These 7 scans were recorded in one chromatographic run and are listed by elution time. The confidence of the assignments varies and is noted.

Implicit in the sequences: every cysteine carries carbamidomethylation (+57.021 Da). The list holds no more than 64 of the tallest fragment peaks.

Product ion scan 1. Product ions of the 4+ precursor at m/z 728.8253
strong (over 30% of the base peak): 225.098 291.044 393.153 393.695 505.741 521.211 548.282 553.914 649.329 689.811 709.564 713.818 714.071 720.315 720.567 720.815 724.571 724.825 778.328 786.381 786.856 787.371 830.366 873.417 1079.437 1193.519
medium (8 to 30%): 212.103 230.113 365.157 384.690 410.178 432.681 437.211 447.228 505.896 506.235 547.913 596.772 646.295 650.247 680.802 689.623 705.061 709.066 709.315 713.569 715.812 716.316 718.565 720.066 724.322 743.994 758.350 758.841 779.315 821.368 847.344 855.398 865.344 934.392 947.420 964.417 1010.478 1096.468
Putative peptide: QGSHQEQSVDRSGHSGSHHSHTTSQGR selected as M+1
Confidence: 50%
Other contenders: QGSHQ(+0.98)EQSVDRSGHSGSHHSHTTSQGR - 20%; QGSHQEQ(+0.98)SVDRSGHSGSHHSHTTSQGR - 15%; Q(+0.98)GSHQEQSVDRSGHSGSHHSHTTSQGR - 15%
Either deamidation, or the instrument picked a heavier isotope.
Fragment assignments, taking the likeliest candidate: 447.228 is y4 | 548.282 is y5 | 649.329 is y6 | 786.381 is y7 | 393.695 is y7^2+ | 873.417 is y8 | 437.211 is y8^2+ | 1010.478 is y9 | 505.741 is y9^2+ | 646.295 is y12^2+ | 689.811 is y13^2+ | 758.350 is y14^2+ | 505.896 is y14^3+ | 786.856 is y15^2+ | 830.366 is y16^2+ | 553.914 is y16^3+ | 410.178 is b4 | 1096.468 is b10 | 709.315 is b20^3+ | 384.690 is y7-18^2+ | 855.398 is y8-18 | 680.802 is y13-18^2+ | 778.328 is y15-17^2+ | 821.368 is y16-18^2+ | 393.153 is b4-17 | 521.211 is b5-17 | 650.247 is b6-17 | 865.344 is b8-17 | 432.681 is b8-18^2+ | 964.417 is b9-17 | 1079.437 is b10-17 | 758.841 is b14-17^2+ | 724.322 is parent-17^4+ | 225.098 is internal SH | 506.235 is y14^3+ iso1 | 724.571 is parent-17^4+ iso1 | 724.825 is parent-17^4+ iso2

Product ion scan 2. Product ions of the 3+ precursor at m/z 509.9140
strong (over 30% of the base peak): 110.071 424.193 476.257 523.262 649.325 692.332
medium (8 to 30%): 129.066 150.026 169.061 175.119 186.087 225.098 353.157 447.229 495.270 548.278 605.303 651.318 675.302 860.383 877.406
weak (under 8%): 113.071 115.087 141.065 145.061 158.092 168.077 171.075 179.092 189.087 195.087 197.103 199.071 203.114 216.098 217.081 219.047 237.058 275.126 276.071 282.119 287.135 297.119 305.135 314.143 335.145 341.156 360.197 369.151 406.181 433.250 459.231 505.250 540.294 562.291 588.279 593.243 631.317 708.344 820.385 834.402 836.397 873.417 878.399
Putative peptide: HSQAVQGQSEGSR(+0.98)R
Confidence: 85%
Other contenders: anything else - 15%
Calculated monoisotopic mass: 1526.7186 Da | Bond coverage: 10 of 13
Fragment assignments: 175.119 is y1 | 476.257 is y4 | 605.303 is y5 | 692.332 is y6 | 820.385 is y7 | 877.406 is y8 | 225.098 is b2 | 353.157 is b3 | 424.193 is b4 | 523.262 is b5 | 651.318 is b6 | 708.344 is b7 | 836.397 is b8 | 158.092 is y1-17 | 459.231 is y4-17 | 588.279 is y5-17 | 675.302 is y6-17 | 860.383 is y8-17 | 335.145 is b3-18 | 168.077 is b3-18^2+ | 406.181 is b4-18 | 505.250 is b5-18 | 197.103 is a2 | 495.270 is a5 | 145.061 is internal GS | 186.087 is internal QG | 189.087 is internal SE-28 | 199.071 is internal SE-18 | 216.098 is internal SQ | 217.081 is internal SE | 287.135 is internal SQA | 110.071 is imm. H

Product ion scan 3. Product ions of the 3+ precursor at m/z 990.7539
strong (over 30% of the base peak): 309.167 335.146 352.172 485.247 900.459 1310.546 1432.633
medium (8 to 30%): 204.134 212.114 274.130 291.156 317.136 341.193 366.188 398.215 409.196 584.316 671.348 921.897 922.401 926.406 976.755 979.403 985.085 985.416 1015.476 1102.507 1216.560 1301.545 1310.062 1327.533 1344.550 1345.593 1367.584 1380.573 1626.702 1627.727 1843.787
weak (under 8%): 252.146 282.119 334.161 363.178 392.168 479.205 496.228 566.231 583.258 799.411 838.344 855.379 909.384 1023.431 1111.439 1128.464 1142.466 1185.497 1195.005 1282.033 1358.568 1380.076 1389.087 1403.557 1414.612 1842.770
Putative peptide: GHR(+0.98)GSSGSQASDSEGHSENSDTQSVSGHGK
Confidence: 90%
Calculated monoisotopic mass: 2969.2368 Da | Bond coverage: 22 of 29
Fragment assignments: 204.134 is y2 | 341.193 is y3 | 398.215 is y4 | 485.247 is y5 | 584.316 is y6 | 671.348 is y7 | 799.411 is y8 | 900.459 is y9 | 1015.476 is y10 | 1102.507 is y11 | 1216.560 is y12 | 1345.593 is y13 | 1432.633 is y14 | 1626.702 is y16 | 1842.770 is y18 | 921.897 is y18^2+ | 979.403 is y19^2+ | 1310.062 is y27^2+ | 352.172 is b3 | 409.196 is b4 | 496.228 is b5 | 583.258 is b6 | 855.379 is b9 | 926.406 is b10 | 1128.464 is b12 | 1344.550 is b14 | 1414.612 is y14-18 | 1185.497 is y24-18^2+ | 1301.545 is y27-17^2+ | 1380.076 is y28-17^2+ | 334.161 is b3-18 | 335.146 is b3-17 | 392.168 is b4-17 | 479.205 is b5-17 | 566.231 is b6-17 | 838.344 is b9-17 | 909.384 is b10-17 | 1111.439 is b12-17 | 1327.533 is b14-17 | 1403.557 is b29-18^2+ | 985.085 is parent-17^3+ | 282.119 is internal GHS | 922.401 is y18^2+ iso1 | 985.416 is parent-17^3+ iso1 | 1380.573 is y28-17^2+ iso1 | 1843.787 is y18 iso1

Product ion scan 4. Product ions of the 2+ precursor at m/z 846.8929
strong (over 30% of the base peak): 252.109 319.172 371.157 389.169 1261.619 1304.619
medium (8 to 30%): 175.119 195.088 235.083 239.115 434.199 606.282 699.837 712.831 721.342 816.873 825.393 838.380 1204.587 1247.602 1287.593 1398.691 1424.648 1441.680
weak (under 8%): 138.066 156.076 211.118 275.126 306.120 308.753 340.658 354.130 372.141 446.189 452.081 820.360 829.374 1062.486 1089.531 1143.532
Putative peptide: NHHGSAQEQ(+0.98)LRDGSR
Confidence: 40%
Other contenders: NHHGSAQ(+0.98)EQLRDGSR - 35%; NHHGSAQEQLR(+0.98)DGSR - 20%
Same sequence; the site is what is uncertain.
Fragment assignments, taking the likeliest candidate: 175.119 is y1 | 319.172 is y3 | 434.199 is y4 | 1089.531 is y9 | 1247.602 is y11 | 1304.619 is y12 | 1441.680 is y13 | 721.342 is y13^2+ | 252.109 is b2 | 389.169 is b3 | 446.189 is b4 | 1143.532 is y10-17 | 1287.593 is y12-17 | 1424.648 is y13-17 | 712.831 is y13-17^2+ | 235.083 is b2-17 | 371.157 is b3-18 | 372.141 is b3-17 | 838.380 is parent-17^2+ | 195.088 is internal HG | 275.126 is internal HH

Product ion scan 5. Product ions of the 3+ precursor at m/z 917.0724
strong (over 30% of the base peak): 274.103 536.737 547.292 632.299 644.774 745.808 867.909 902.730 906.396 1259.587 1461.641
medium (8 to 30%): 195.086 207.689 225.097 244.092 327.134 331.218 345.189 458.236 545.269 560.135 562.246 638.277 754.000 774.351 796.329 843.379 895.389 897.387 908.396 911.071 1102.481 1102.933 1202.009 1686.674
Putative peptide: TSRPRGSSVSQDSDSEGHSEDSERR selected as M+1
Confidence: 45%
Other contenders: TSRPRGSSVSQ(+0.98)DSDSEGHSEDSERR - 40%
Either deamidation, or the instrument picked a heavier isotope.
Fragment assignments, taking the likeliest candidate: 331.218 is y2 | 547.292 is y4 | 536.737 is y9^2+ | 644.774 is y11^2+ | 745.808 is y13^2+ | 345.189 is b3 | 774.351 is b15^2+ | 911.071 is parent-17^3+ | 274.103 is internal SEG

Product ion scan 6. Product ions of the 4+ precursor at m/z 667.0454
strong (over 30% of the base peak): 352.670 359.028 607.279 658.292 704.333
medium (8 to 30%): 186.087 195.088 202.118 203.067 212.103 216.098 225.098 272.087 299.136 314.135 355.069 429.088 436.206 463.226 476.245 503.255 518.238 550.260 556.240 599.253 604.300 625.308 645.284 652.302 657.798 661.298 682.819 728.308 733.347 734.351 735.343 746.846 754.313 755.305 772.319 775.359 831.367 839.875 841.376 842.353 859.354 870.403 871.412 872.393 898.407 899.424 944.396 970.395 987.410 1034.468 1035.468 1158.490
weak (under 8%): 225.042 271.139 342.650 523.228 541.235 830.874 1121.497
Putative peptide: DSSR(+0.98)HSTSQEGQDTIHGHPGSSSGGR
Confidence: 90%
Calculated monoisotopic mass: 2664.1509 Da | Bond coverage: 14 of 25
Fragment assignments: 463.226 is y5 | 550.260 is y6 | 607.279 is y7 | 704.333 is y8 | 352.670 is y8^2+ | 898.407 is y10 | 1035.468 is y11 | 518.238 is y11^2+ | 625.308 is y13^2+ | 682.819 is y14^2+ | 746.846 is y15^2+ | 775.359 is y16^2+ | 839.875 is y17^2+ | 203.067 is b2 | 772.319 is b7 | 859.354 is b8 | 987.410 is b9 | 830.874 is y17-18^2+ | 831.367 is y17-17^2+ | 272.087 is b3-18 | 754.313 is b7-18 | 755.305 is b7-17 | 970.395 is b9-17 | 186.087 is internal GQ | 195.088 is internal HG | 216.098 is internal SQ | 225.098 is internal HS

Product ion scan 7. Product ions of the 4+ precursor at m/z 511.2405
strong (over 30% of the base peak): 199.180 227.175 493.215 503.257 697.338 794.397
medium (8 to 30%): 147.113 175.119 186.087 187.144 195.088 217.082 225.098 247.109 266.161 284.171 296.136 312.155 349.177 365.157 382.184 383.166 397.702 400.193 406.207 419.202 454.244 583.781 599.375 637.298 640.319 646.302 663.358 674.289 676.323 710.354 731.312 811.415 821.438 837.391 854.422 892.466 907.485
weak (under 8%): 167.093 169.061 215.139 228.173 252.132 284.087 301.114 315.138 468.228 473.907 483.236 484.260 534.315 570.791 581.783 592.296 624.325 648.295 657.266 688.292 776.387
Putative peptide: HSASQYGQDTIR(+0.98)GHPGSSR
Confidence: 90%
Calculated monoisotopic mass: 2040.9362 Da | Bond coverage: 13 of 18
Fragment assignments: 175.119 is y1 | 406.207 is y4 | 503.257 is y5 | 252.132 is y5^2+ | 640.319 is y6 | 697.338 is y7 | 854.422 is y8 | 484.260 is y9^2+ | 592.296 is y11^2+ | 225.098 is b2 | 296.136 is b3 | 383.166 is b4 | 674.289 is b6 | 731.312 is b7 | 837.391 is y8-17 | 419.202 is y8-17^2+ | 583.781 is y11-17^2+ | 676.323 is y13-17^2+ | 365.157 is b4-18 | 493.215 is b5-18 | 247.109 is b5-18^2+ | 657.266 is b6-17 | 167.093 is internal GH-28 | 186.087 is internal GQ | 187.144 is internal TI-28 | 195.088 is internal GH | 215.139 is internal TI | 217.082 is internal DT | 301.114 is internal GQD

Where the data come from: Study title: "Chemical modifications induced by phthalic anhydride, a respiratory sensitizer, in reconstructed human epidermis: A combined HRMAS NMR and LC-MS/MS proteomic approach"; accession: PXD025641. Sample: Homo sapiens. Conditions of this sample: material: reconstructed human epidermis; treatment: phthalic anhydride (13C). Proteolytic enzyme: trypsin. Spectrometer: Q Exactive HF.